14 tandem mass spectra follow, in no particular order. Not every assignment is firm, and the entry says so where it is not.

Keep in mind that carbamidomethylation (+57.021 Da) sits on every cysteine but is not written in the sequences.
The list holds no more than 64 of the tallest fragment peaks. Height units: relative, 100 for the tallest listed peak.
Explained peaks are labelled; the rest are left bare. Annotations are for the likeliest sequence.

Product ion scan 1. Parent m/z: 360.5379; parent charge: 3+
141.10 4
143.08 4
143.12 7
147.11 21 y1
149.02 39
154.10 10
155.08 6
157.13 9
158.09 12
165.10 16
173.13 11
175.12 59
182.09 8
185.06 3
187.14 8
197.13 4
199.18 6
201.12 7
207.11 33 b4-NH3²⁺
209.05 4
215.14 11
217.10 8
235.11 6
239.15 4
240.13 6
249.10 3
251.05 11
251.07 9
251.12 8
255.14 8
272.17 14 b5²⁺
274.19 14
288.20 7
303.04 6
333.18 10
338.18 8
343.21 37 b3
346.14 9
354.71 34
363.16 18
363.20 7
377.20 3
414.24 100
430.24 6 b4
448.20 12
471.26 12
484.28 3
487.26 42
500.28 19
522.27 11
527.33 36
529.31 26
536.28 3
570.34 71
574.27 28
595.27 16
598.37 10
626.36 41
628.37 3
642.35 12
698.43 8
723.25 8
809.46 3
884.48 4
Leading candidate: RSVSLSM[Oxidation]RK (high)
Formula: C43H82N16O14S; Precursor mass error: +0.1 ppm; From protein: BCL2/adenovirus E1B 19 kDa protein-interacting protein 3-like (BNIP3L, O60238); Measured neutral mass: 1078.592 Da

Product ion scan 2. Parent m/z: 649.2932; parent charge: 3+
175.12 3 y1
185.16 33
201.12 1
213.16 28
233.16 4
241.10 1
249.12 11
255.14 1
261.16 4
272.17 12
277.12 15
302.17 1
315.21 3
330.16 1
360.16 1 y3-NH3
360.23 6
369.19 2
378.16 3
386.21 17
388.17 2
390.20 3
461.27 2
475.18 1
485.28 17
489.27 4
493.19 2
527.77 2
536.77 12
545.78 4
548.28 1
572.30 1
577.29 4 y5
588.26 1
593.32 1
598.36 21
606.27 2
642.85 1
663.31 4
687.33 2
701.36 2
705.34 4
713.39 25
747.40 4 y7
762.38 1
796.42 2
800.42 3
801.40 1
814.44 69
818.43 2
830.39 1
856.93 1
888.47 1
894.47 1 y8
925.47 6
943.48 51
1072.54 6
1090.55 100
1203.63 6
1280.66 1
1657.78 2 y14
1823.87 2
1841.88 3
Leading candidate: CQQCRDGFFGLSISDR (high)
Formula: C80H124N26O27S2; Precursor mass error: +0.4 ppm; From protein: Laminin subunit beta-2 (LAMB2, P55268); Measured neutral mass: 1944.858 Da

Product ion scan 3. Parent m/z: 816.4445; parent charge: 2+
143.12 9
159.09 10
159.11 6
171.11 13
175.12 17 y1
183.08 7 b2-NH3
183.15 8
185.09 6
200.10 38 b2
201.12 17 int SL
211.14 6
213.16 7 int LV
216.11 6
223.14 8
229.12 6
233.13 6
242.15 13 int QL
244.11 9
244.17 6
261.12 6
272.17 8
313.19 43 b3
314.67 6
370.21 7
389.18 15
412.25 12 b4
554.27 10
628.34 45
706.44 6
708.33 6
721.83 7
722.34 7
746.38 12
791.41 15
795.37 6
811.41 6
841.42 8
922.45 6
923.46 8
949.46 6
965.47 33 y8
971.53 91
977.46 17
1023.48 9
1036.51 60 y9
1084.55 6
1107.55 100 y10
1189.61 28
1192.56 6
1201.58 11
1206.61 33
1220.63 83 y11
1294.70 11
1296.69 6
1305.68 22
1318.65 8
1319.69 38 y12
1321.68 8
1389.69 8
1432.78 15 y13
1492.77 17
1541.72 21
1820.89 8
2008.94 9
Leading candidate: AQLVLAACESLLTSR (very high)
Formula: C69H122N20O23S; Precursor mass error: +2.0 ppm; From protein: Inverted formin-2 (INF2, Q27J81); Measured neutral mass: 1630.874 Da

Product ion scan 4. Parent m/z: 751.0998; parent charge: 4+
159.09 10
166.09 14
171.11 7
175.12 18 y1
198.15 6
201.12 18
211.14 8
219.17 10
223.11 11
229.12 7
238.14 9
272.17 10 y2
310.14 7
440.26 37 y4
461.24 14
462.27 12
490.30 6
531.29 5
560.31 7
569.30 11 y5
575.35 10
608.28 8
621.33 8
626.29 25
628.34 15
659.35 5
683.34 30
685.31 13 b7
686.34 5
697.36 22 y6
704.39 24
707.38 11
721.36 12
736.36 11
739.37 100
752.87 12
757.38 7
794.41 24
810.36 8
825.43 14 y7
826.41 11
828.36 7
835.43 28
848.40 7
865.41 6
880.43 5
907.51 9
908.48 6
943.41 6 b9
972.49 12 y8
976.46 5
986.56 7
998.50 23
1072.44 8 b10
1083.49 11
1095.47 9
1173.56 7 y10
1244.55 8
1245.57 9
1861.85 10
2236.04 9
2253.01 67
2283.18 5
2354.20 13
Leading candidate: DQGEVGVEEEPFALGAEASNFQQEPAPR (high)
Formula: C129H193N35O48; Precursor mass error: -1.2 ppm; From protein: Synaptopodin (SYNPO, Q8N3V7); Measured neutral mass: 3000.370 Da

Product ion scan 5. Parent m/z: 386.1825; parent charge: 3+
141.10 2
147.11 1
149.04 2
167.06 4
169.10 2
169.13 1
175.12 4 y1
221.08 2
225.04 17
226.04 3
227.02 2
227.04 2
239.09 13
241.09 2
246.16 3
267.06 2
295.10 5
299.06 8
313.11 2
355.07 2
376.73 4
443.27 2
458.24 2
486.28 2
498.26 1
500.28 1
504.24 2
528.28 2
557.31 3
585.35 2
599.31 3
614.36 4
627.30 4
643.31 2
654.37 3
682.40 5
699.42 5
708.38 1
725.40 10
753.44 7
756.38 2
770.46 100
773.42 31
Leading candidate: TGSQDQEVHR (low)
Measured neutral mass: 1155.526 Da

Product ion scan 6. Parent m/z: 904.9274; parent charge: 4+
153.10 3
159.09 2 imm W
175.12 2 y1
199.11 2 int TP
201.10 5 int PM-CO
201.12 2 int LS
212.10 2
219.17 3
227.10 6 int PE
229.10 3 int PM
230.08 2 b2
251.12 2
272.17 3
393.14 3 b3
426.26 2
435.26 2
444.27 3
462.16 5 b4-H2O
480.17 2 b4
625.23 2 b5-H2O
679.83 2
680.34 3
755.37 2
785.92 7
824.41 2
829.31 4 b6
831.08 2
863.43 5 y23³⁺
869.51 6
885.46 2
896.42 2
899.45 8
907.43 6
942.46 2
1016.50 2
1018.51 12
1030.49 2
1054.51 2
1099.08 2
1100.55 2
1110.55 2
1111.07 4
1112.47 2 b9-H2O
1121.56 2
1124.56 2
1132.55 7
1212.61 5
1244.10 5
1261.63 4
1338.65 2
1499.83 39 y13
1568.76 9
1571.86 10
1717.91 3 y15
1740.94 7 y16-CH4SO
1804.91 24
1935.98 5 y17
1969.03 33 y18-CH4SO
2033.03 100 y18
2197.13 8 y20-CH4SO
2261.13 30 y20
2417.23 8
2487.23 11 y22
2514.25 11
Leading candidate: NDYSYWLSTPEPMPMSM[Oxidation]APITGENIRPFISR (moderate); NDYSYWLSTPEPMPM[Oxidation]SMAPITGENIRPFISR (very low)
Same sequence; the site is what is uncertain.
From protein: Collagen alpha-1(IV) chain (COL4A1, P02462); Measured neutral mass: 3615.680 Da

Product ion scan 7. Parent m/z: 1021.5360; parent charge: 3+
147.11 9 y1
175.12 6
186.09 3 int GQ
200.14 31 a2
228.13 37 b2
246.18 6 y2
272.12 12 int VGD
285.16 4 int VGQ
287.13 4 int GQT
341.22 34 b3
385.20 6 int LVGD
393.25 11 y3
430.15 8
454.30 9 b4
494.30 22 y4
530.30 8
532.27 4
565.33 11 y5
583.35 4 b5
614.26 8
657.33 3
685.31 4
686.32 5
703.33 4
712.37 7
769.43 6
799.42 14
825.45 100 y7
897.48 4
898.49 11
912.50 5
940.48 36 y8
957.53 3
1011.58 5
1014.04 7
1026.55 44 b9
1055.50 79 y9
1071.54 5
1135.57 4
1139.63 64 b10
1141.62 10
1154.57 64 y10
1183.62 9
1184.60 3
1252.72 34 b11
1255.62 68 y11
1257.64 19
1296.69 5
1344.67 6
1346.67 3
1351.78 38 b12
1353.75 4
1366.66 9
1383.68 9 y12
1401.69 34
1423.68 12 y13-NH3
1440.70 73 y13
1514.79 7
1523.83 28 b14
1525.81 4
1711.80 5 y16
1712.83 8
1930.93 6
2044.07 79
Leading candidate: NIILEEGKEILVGDVGQTVDDPYATFVK (very high)
Formula: C138H220N32O46; Precursor mass error: +0.1 ppm; From protein: Cofilin-1 (CFL1, P23528); Measured neutral mass: 3061.586 Da

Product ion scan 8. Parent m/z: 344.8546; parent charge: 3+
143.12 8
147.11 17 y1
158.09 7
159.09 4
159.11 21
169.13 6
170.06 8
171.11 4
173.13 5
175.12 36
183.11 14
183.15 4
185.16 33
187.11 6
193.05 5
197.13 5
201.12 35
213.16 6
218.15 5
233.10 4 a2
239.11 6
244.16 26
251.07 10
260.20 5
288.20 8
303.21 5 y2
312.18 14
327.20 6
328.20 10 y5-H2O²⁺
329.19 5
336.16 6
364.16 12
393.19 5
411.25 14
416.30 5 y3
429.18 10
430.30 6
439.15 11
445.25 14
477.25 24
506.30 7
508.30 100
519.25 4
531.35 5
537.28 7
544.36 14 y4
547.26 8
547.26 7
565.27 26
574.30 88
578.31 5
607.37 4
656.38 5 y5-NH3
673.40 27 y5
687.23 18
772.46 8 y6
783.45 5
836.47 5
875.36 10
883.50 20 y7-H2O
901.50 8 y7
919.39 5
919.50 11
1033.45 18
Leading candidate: MEVEQLRK (high)
Formula: C43H77N13O14S; Precursor mass error: -1.3 ppm; From protein: Guanine nucleotide-binding protein G(I)/G(S)/G(O) subunit gamma-11 (GNG11, P61952); Measured neutral mass: 1031.542 Da

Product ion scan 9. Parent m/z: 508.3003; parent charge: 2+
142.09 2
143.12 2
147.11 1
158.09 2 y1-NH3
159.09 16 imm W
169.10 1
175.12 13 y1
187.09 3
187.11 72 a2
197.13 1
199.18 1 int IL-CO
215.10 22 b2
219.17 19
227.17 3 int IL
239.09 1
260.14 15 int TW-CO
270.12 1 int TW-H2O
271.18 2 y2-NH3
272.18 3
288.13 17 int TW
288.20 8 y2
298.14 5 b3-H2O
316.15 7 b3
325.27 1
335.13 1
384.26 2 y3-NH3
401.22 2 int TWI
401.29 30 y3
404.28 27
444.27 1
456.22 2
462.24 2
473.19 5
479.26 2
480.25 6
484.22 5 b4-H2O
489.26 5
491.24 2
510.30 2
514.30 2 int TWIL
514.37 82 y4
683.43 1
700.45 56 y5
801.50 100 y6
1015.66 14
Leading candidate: DVTWILLR (very high)
Formula: C48H78N12O12; Precursor mass error: -0.2 ppm; From protein: Vascular endothelial growth factor receptor 1 (FLT1, P17948); Measured neutral mass: 1014.586 Da

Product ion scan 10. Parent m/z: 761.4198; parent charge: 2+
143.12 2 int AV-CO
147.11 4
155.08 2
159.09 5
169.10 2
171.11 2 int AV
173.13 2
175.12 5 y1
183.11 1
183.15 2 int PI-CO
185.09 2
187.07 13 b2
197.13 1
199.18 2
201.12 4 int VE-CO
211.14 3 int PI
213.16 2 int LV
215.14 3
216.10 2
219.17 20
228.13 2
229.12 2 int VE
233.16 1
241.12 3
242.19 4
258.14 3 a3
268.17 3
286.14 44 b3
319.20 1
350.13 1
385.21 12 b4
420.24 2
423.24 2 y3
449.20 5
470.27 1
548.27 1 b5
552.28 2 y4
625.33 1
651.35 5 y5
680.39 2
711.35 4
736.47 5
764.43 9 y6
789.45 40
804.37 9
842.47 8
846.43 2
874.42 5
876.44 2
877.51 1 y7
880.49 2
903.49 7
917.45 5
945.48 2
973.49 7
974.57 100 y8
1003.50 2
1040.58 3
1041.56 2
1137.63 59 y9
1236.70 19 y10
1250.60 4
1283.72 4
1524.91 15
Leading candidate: DAVVYPILVEFTR (very high)
Formula: C72H112N16O20; Precursor mass error: +0.8 ppm; From protein: Hypoxia up-regulated protein 1 (HYOU1, Q9Y4L1); Measured neutral mass: 1520.825 Da

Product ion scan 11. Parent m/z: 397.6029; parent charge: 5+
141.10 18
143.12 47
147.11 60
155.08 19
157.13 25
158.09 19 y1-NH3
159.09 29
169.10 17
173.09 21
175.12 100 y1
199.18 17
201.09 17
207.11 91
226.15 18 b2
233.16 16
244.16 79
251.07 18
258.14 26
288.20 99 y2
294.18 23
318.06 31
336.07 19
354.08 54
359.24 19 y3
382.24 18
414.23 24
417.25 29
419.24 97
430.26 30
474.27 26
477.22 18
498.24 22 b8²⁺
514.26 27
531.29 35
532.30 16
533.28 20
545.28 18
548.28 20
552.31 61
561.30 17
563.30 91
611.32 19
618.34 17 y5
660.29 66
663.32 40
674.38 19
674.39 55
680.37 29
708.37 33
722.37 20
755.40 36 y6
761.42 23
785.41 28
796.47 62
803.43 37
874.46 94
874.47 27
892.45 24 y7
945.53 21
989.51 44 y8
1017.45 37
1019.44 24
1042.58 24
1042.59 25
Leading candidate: KPDTDYFKPHHCVALR (very high)
Formula: C89H134N26O24S; Precursor mass error: -0.2 ppm; From protein: Secretory phospholipase A2 receptor (PLA2R1, Q13018); Measured neutral mass: 1982.978 Da

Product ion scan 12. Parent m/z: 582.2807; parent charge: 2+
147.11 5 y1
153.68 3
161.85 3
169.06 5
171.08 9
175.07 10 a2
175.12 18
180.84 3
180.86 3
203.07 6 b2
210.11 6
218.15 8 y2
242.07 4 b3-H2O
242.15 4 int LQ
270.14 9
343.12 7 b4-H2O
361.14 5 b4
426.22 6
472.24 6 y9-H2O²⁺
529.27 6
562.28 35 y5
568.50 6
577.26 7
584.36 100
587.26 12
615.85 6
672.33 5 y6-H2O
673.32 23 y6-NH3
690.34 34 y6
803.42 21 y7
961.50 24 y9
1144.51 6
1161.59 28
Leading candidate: DSGTLQSQEAK (very high)
Formula: C46H78N14O21; Precursor mass error: +0.2 ppm; Measured neutral mass: 1162.547 Da

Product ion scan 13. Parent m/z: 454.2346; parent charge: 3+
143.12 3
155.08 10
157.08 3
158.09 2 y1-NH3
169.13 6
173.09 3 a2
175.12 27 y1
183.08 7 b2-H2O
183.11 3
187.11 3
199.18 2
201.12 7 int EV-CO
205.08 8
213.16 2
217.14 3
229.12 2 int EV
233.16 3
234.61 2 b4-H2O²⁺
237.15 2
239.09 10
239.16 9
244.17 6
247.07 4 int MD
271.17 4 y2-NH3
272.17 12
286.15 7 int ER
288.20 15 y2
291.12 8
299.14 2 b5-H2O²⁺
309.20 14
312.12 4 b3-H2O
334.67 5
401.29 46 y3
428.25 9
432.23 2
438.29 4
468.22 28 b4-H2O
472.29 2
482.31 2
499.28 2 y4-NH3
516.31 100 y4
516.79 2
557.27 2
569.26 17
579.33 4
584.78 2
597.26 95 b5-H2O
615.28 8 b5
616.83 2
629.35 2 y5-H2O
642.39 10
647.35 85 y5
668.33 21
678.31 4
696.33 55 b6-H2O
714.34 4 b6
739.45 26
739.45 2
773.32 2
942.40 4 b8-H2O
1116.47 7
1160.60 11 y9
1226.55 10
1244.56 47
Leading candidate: EAEREVMDLLR (very high)
Formula: C56H97N17O20S; Precursor mass error: +0.2 ppm; From protein: Laminin subunit gamma-1 (LAMC1, P11047); Measured neutral mass: 1359.682 Da

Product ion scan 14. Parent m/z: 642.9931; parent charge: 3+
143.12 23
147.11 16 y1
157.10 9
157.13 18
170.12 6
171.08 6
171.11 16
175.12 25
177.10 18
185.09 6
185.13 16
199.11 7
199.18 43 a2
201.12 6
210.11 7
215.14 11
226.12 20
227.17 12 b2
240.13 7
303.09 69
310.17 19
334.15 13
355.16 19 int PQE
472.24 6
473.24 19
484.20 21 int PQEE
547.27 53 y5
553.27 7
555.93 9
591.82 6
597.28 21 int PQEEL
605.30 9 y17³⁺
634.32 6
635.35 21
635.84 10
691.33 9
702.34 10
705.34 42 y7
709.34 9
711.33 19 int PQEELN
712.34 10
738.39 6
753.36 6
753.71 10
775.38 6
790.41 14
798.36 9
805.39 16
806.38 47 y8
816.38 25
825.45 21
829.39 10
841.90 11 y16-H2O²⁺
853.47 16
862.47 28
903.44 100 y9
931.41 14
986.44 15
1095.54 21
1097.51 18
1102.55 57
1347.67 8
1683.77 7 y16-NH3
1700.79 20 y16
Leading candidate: IIPQEELNSPTSAPSSEK (high)
Formula: C82H135N21O32; Precursor mass error: -0.4 ppm; From protein: Membrane-associated guanylate kinase, WW and PDZ domain-containing protein 2 (MAGI2, Q86UL8); Measured neutral mass: 1925.957 Da

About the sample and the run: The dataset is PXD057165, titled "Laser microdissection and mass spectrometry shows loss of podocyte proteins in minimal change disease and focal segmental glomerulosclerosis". The sample analysed here came from Homo sapiens. FFPE kidney sections on PEN slides, deparaffinized; glomeruli laser-microdissected; proteins extracted by heating at 98°C in Tris/zwittergent, reduced with TCEP, alkylated with iodoacetamide, digested with trypsin/LysC; label-free LC-MS/MS on Q Exactive. Protease for the digest: trypsin. Data acquired on Q Exactive.